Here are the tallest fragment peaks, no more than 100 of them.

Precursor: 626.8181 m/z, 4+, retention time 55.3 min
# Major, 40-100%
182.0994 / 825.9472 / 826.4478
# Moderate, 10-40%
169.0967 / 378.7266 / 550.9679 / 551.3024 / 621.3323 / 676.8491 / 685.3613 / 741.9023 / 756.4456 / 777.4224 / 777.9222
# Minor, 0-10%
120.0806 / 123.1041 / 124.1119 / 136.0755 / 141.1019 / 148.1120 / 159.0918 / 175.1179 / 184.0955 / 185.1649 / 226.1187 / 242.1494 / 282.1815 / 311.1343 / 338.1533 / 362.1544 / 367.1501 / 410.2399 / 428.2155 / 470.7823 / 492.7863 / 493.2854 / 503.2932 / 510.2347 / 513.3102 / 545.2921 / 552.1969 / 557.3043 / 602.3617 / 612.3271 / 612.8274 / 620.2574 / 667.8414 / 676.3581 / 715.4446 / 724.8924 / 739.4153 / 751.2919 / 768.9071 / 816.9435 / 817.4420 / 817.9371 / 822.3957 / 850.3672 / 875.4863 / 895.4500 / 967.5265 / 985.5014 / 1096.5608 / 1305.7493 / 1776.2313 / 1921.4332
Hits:
* KTC(+57.02)FSMVPALQQELDSRPQLR, probability 90%
PTMs: carbamidomethylation on C3 | Chemical formula: C107H178N32O33S2 | Calculated monoisotopic mass: 2503.2675 Da | Explained intensity: 73% | Cleavages seen: 11 of 20 | Observed mass: 2503.243 Da
Fragment matches: 120.0806 = Imm-F, 141.1019 = int(PA-CO), 169.0967 = int(PA), 175.1179 = y1, 226.1187 = int(PQ), 242.1494 = int(LQ), 282.1815 = int(PAL), 378.7266 = y6^2, 410.2399 = int(PALQ), 492.7863 = y8^2, 493.2854 = y8^2 isotope, 513.3102 = y4, 550.9679 = y14^3, 551.3024 = y14^3 isotope, 557.3043 = y9^2, 612.3271 = y10-H2O^2, 621.3323 = y10^2, 676.3581 = y11-H2O^2, 676.8491 = y11-NH3^2, 685.3613 = y11^2, 739.4153 = y6-NH3, 741.9023 = y12^2, 756.4456 = y6, 768.9071 = y13-NH3^2, 777.4224 = y13^2, 777.9222 = y13^2 isotope, 816.9435 = y14-H2O^2, 817.4420 = y14-NH3^2, 817.9371 = y14-NH3^2 isotope, 825.9472 = y14^2, 826.4478 = y14^2 isotope, 875.4863 = y15^2, 967.5265 = y8-NH3

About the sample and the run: The biological source of the sample is Homo sapiens. Ion dissociation was performed by HCD.